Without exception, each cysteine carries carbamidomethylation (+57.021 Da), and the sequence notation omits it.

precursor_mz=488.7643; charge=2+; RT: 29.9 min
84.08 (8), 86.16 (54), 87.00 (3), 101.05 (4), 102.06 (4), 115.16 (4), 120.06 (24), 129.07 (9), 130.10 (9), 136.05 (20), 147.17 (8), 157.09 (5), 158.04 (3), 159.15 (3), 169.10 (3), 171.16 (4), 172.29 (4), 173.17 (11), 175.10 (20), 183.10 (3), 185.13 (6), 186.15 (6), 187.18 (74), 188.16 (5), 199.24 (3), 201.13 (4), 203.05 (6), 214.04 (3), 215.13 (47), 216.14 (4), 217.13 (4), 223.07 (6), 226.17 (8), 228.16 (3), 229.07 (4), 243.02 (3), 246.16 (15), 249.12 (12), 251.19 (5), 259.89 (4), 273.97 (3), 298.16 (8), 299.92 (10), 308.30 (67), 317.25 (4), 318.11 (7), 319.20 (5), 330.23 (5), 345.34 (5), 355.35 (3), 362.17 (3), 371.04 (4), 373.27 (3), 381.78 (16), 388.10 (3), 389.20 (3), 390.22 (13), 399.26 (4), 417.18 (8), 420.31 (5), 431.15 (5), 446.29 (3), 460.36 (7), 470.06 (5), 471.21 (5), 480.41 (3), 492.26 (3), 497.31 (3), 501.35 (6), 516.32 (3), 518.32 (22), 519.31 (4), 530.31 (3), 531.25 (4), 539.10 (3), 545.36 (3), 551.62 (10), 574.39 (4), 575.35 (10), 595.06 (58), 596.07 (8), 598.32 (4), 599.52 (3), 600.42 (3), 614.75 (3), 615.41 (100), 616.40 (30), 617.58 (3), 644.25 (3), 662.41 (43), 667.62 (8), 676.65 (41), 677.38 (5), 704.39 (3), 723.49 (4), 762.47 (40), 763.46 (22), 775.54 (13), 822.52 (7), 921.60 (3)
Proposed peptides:
1. TLFPQASGR (99%)
PTMs: none
Formula: C43H69N13O13
Precursor error: +0.3 ppm
Explained intensity: 49%
Bond coverage: 6 of 8
From protein: Proteophosphoglycan PPG1 (PPG1, A0A125YQC7)
Residues: 305-313
Taxon: Toxoplasma gondii
Measured neutral mass: 975.514 Da
Residues the ladder does not order: T1-L2, S7-G8
Fragment matches: 86.16 is L/I immonium | 120.06 is F immonium | 157.09 is y1-H2O | 175.10 is y1 | 187.18 is a2 | 215.13 is b2 | 308.30 is y6(2+) | 319.20 is y3 | 362.17 is b3 | 381.78 is y7(2+) | 390.22 is y4 | 518.32 is y5 | 519.31 is y5 M+1 | 598.32 is y6-NH3 | 615.41 is y6 | 616.40 is y6 M+1 | 762.47 is y7 | 763.46 is y7 M+1

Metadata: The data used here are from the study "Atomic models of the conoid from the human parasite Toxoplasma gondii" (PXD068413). Origin (species): Toxoplasma gondii. Protease used: trypsin. MS/MS acquired on Orbitrap Eclipse. The fragment scans are low resolution (about ±0.5 m/z).